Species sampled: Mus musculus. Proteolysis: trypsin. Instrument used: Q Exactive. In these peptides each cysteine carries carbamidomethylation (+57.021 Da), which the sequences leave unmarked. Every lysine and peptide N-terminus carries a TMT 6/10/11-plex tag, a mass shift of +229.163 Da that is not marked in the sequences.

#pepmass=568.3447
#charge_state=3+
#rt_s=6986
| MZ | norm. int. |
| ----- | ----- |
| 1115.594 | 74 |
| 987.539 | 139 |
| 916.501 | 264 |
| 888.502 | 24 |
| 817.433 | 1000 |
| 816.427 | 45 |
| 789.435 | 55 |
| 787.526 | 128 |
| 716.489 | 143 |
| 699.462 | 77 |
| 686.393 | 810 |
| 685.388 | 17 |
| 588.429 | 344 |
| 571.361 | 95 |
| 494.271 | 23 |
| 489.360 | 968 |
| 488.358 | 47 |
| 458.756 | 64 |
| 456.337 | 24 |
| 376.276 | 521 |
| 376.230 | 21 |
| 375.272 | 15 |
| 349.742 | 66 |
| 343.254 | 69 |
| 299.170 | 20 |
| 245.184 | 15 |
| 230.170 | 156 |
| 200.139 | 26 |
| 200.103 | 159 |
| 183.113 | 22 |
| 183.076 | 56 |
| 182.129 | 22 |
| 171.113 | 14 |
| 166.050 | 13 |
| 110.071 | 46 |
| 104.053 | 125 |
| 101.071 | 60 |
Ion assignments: 376.276 = y(1), 489.360 = y(2), 245.184 = y(2)^2+, 588.429 = y(3), 716.489 = y(4), 787.526 = y(5), 343.254 = b(1), 456.337 = b(2), 571.361 = b(3), 686.393 = b(4), 817.433 = b(5), 916.501 = b(6), 987.539 = b(7), 1115.594 = b(8), 699.462 = y(4)-17, 789.435 = a(5), 888.502 = a(6), 171.113 = int(VA), 200.103 = int(AQ), 299.170 = int(VAQ), 101.071 = immonium Q, 104.053 = immonium M, 230.170 = intact tag
Suggested sequence: LIDDMVAQVLK - confident
Modifications: only the fixed ones
Monoisotopic mass: 1702.0105 Da
Mass error: +1.1 ppm
Share of listed intensity explained: 92%
Bonds covered: 10 of 10
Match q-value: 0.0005
Organism: Mus musculus
Neutral mass: 1702.012 Da
Residues the ladder does not order: none